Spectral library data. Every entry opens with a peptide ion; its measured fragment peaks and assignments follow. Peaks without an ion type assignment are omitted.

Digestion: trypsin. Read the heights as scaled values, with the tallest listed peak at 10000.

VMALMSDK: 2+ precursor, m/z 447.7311
288.145|4321 (y5-H2O^2)
302.149|3631 (b3)
349.171|5979 (y3)
480.205|3967 (y4)
593.302|4554 (y5)
646.308|1676 (y6-H2O)
664.328|10000 (y6)
795.372|4219 (y7)
How sure: almost certain